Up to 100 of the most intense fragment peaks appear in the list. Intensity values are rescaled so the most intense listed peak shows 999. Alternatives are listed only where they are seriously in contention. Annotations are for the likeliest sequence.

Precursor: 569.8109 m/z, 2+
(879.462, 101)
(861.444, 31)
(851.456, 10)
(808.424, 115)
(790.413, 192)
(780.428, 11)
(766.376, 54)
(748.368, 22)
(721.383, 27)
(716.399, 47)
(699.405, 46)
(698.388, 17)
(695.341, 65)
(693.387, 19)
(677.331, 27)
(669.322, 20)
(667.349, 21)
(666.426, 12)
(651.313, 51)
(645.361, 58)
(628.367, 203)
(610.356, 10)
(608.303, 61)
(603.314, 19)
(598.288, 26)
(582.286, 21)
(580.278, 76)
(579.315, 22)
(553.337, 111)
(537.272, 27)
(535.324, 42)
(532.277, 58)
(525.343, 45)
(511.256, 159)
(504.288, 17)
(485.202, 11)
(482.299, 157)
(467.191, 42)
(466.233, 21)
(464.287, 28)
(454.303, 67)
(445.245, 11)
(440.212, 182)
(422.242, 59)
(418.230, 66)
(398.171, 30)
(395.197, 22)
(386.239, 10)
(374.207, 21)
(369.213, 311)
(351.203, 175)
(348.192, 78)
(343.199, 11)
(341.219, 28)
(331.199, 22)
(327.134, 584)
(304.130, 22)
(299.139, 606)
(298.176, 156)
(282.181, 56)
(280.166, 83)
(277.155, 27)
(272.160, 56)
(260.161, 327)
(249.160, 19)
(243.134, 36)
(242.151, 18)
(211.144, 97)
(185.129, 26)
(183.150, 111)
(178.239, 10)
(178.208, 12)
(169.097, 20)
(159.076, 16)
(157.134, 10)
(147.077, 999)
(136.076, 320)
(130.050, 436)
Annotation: 130.05 is y1-17, 136.08 is imm(Y), 147.08 is y1, 157.13 is IA-28 internal, 159.08 is SA internal, 169.10 is AP internal, 183.15 is PI-28 internal, 185.13 is IA internal, 211.14 is PI internal, 242.15 is y2-18, 243.13 is y2-17, 249.16 is YI-28 internal, 260.16 is y2, 272.16 is ISA internal, 277.16 is YI internal, 280.17 is PIS-18 internal, 282.18 is IAP internal, 298.18 is PIS internal, 299.14 is a2, 327.13 is b2, 331.20 is y3, 348.19 is YIA internal, 369.21 is APIS internal, 418.23 is y4, 445.25 is YIAP internal, 482.30 is PISAL internal, 511.26 is b4, 608.30 is b5, 610.36 is y6-18, 628.37 is y6, 699.41 is y7, 780.43 is a7, 790.41 is b7-18, 808.42 is b7, 861.44 is b8-18, 879.46 is b8
Top candidate: YYIAPISALQ (99%)
PTMs: none
Formula: C55H83N11O15
Monoisotopic mass: 1137.6070 Da
Mass error: +0.2 ppm
Matched intensity: 77%
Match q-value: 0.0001
Measured neutral mass: 1137.607 Da

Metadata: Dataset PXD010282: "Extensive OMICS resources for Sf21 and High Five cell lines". The study covers Spodoptera frugiperda and Trichoplusia ni. Proteogenomic resource study building genome assemblies and gene predictions for the insect cell lines Sf21 (Spodoptera frugiperda) and High Five (Trichoplusia ni). Deep proteomes of each cell line were acquired to validate predicted genes; there is no experimental treatment. Recorded for this sample: strain: High Five; material: cells; extract: tryptic peptides, high pH reversed-phase prefractionated; method: MaxQuant Andromeda peak list, HCD FTMS. For digestion, trypsin was used. These are deconvoluted peaks, so an ion of higher charge, the precursor included, can appear at its 1+ m/z.